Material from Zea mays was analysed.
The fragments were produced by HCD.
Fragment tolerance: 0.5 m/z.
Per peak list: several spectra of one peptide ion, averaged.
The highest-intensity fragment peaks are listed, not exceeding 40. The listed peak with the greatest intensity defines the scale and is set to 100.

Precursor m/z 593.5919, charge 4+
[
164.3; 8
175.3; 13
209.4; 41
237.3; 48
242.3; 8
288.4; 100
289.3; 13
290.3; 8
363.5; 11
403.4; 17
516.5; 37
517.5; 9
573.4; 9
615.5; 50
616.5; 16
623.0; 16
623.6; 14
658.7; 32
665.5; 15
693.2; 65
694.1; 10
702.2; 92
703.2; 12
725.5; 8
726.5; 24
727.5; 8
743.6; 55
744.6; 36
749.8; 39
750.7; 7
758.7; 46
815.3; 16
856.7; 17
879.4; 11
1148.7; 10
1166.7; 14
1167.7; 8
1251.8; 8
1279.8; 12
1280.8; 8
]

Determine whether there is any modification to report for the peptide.
Nope.

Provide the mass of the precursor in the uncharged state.
2370.338 Da, obtained as 4 × (m/z − 1.00728).

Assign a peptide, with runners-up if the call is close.
HVAELDLRPGGVASLLQVIDLR
Est. probability: 0.99

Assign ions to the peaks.
288.4 → y2
702.2 → b14++
693.2 → b14-H2O++
743.6 → y6
615.5 → y5
237.3 → b2
758.7 → b15++
209.4 → a2
749.8 → b15-H2O++
516.5 → y4
658.7 → b13++
726.5 → y6-NH3
403.4 → y3
856.7 → y7
616.5 → y5 13C
815.3 → b16++
623.0 → b12++
665.5 → b6
175.3 → y1
879.4 → b17++
517.5 → y4 13C
573.4 → b11++
725.5 → y6-H2O
727.5 → y6-NH3 13C

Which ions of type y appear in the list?
y1, y2, y3, y4, y5, y6 and y7.

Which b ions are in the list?
b2, b6, b11, b12, b13, b14, b15, b16 and b17.